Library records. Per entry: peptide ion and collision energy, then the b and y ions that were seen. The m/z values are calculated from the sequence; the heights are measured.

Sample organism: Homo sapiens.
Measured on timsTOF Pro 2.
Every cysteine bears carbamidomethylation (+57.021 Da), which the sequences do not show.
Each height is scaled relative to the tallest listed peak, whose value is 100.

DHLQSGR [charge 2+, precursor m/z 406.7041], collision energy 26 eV
232.1404 6 y(2)
253.0931 37 b(2)
319.1725 18 y(3)
366.1772 13 b(3)
447.2310 60 y(4)
494.2358 15 b(4)
560.3151 100 y(5)

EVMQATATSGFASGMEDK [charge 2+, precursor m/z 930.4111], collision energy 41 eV
229.1183 61 b(2)
262.1397 59 y(2)
360.1588 54 b(3)
391.1823 70 y(3)
488.2173 100 b(4)
522.2228 44 y(4)
559.2545 19 b(5)
579.2443 93 y(5)
660.3021 63 b(6)
666.2763 94 y(6)
731.3392 22 b(7)
737.3134 41 y(7)
832.3870 19 b(8)
884.3818 19 y(8)
941.4033 20 y(9)
1123.5088 19 b(11)
1129.4830 61 y(11)
1200.5201 56 y(12)
1301.5677 22 y(13)
1372.6050 24 y(14)

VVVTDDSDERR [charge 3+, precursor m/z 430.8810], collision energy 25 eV
331.2201 8 y(2)
331.6645 17 y(5)++
389.1779 14 y(6)++
446.6914 7 y(7)++
497.2152 30 y(8)++
514.2872 6 b(5)
546.7495 100 y(9)++
596.2836 53 y(10)++
662.3217 10 y(5)
777.3486 12 y(6)
892.3755 2 y(7)
993.4232 7 y(8)

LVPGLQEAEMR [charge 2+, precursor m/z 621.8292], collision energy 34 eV
306.1594 41 y(2)
506.2391 100 y(4)
635.2817 34 y(5)
763.3403 62 y(6)
876.4244 67 y(7)
933.4459 21 y(8)
1030.4987 17 y(9)

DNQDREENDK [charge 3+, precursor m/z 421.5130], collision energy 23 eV
376.1827 63 y(3)
395.6881 77 y(6)++
444.1781 59 b(7)++
453.2016 100 y(7)++
517.2309 94 y(8)++
574.2523 56 y(9)++
634.2679 51 y(5)
887.3489 16 b(7)

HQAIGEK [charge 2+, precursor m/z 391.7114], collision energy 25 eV
266.1248 68 b(2)
337.1619 73 b(3)
446.2609 20 y(4)
450.2459 64 b(4)
507.2674 77 b(5)
517.2980 100 y(5)
636.3100 66 b(6)
645.3566 86 y(6)

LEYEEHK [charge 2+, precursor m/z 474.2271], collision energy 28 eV
243.1339 10 b(2)
284.1717 36 y(2)
413.2143 42 y(3)
542.2569 38 y(4)
705.3203 100 y(5)
801.3414 27 b(6)
834.3629 37 y(6)

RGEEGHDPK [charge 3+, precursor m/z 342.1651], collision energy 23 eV
244.1656 40 y(2)
333.6513 71 b(6)++
343.1725 44 b(3)
391.1648 62 b(7)++
472.2150 88 b(4)
496.2514 44 y(4)
529.2365 100 b(5)
666.2954 23 b(6)
682.3155 27 y(6)
781.3223 21 b(7)

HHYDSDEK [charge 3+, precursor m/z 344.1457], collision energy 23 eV
275.1251 43 b(2)
276.1554 56 y(2)
277.1113 74 b(4)++
320.6273 51 b(5)++
378.6559 100 y(6)++
391.1823 43 y(3)
438.1884 40 b(3)
478.2144 29 y(4)
553.2154 46 b(4)
593.2413 57 y(5)
640.2474 27 b(5)
755.2744 31 b(6)
756.3046 40 y(6)